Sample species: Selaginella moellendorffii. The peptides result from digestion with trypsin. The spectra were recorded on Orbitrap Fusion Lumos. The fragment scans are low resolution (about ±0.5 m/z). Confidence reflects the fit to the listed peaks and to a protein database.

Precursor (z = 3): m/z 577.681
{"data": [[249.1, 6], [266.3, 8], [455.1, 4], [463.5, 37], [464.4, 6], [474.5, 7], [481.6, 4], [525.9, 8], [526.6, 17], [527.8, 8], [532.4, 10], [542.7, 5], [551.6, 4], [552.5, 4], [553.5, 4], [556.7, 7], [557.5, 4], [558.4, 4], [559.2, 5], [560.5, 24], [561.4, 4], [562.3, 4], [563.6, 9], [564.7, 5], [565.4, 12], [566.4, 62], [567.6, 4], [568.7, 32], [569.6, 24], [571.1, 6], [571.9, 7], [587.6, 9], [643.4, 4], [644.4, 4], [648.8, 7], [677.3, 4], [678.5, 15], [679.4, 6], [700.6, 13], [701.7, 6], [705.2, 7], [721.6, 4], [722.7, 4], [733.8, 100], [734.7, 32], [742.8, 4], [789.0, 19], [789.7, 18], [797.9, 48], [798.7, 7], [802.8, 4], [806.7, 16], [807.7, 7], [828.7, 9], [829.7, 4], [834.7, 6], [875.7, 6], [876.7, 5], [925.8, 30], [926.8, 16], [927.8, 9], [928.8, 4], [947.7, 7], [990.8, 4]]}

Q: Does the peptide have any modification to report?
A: Negative.

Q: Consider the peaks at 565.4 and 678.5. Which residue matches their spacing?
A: That is a gap of 113.1, so it matches leucine or isoleucine (L/I) (residue mass 113.1).

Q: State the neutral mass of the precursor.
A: 1730.021 Da [(m/z − 1.00728) × 3].

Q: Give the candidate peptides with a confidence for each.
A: HQGLEIKPQIIVVTR (confident)

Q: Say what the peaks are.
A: b2+ 266.3, y8++ 463.5, y4+ 474.5, y14+++ 532.4, b5+ 565.4, y5+ 587.6, b6+ 678.5, b6+ isotope 679.4, y6+ 700.6, y6+ isotope 701.7, y12++ 705.2, y13++ 733.8, y14++ 797.9, b7+ 806.7, b7+ isotope 807.7, y7+ 828.7, y7+ isotope 829.7, y8+ 925.8, y8+ isotope 926.8

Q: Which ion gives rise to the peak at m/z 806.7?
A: m/z 806.7 corresponds to b7+, i.e. the first 7 residues (HQGLEIK), charge 1+.